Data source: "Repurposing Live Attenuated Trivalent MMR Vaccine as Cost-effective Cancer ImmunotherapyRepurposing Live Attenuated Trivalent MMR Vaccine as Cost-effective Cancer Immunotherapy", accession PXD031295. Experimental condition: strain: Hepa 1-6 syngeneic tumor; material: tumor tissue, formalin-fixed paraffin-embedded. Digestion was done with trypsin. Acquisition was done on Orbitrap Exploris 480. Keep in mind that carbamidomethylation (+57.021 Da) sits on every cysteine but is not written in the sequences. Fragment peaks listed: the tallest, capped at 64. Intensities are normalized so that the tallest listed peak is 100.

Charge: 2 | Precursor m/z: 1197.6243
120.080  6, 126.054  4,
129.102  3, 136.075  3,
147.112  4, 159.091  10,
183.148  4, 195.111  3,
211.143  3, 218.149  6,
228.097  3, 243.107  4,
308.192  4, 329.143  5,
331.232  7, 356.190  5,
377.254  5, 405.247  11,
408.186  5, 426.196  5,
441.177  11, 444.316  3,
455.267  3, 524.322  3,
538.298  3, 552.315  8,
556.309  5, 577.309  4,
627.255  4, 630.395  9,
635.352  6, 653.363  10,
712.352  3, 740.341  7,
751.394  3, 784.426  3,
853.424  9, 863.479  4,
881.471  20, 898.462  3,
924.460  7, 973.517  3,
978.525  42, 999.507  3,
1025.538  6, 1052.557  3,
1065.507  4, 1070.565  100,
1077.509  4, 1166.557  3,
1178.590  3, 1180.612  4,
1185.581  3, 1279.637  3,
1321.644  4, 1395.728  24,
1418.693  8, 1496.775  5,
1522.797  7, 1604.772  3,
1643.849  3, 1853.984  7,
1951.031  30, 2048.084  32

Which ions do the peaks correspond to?
147.11  y1 +K
218.15  y2 +A
331.23  y3 +L
444.32  y4 +L
630.40  y5 +W
973.52  y8 +PMD
1070.57  y9 +P
1185.58  y10 +D
1395.73  y12 +PL
1496.78  y13 +T
1643.85  y14 +F
1853.98  y16 +PI
1951.03  y17 +P
2048.08  y18 +P
751.39  b8
898.46  b9 +F
999.51  b10 +T
129.10  y1-H2O
1052.56  y9-H2O
228.10  b3-H2O
329.14  b4-H2O
426.20  b5-H2O
183.15  PI-CO internal
195.11  PP internal
211.14  PI internal
405.25  PPPI internal
441.18  DPPM internal
455.27  PPIF internal
552.32  PPPIF internal
556.31  PPIFT internal
627.26  PPMDW internal
653.36  PPPIFT internal
740.34  PPMDWL internal
120.08  imm(F)
159.09  imm(W)

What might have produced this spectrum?
TGSTPPPIFTPLDPPMDWLLAK
Reliability: very high